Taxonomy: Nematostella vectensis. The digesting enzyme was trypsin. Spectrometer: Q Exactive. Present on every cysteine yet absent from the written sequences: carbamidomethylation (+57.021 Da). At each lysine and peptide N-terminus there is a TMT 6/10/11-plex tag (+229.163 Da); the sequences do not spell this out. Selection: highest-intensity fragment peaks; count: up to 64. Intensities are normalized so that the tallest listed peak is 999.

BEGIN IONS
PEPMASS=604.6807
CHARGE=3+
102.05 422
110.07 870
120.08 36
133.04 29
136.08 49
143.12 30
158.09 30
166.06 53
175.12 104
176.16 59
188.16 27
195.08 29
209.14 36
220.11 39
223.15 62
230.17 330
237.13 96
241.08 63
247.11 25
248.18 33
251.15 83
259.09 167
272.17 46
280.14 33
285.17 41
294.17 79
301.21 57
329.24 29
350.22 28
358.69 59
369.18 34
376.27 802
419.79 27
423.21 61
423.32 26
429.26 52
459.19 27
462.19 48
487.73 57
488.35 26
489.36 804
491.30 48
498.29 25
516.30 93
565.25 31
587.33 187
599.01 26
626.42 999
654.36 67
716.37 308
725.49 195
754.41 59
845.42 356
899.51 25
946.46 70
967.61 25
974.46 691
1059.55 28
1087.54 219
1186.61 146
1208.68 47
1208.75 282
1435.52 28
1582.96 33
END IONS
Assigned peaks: imm(E) = 102.05, imm(H) = 110.07, internal-VH-CO = 209.14, internal-HL-CO = 223.15, cleaved tag = 230.17, internal-VH = 237.13, internal-EE-H2O = 241.08, internal-HL = 251.15, internal-EE = 259.09, b(1) = 301.21, internal-IVH = 350.22, y(1) = 376.27, y(5)^2+ = 419.79, b(2) = 429.26, y(2) = 489.36, b(3)-H2O = 498.29, b(3) = 516.30, b(4) = 587.33, precursor-NH3^3+ = 599.01, y(3) = 626.42, b(5) = 716.37, y(4) = 725.49, b(6) = 845.42, a(7) = 946.46, y(6) = 967.61, b(7) = 974.46, a(8) = 1059.55, b(8) = 1087.54, b(9) = 1186.61, y(8)-NH3 = 1208.68
Assignment: AQSAEEEIVHLK
Confidence in the match: 99%
Close rivals: none found
Chemical formula: C74[13C]8H136N18[15N]2O25
Monoisotopic mass: 1811.0195 Da
Precursor mass error: +0.4 ppm
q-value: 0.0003
Species: Nematostella vectensis
Residues whose order the peaks leave open: none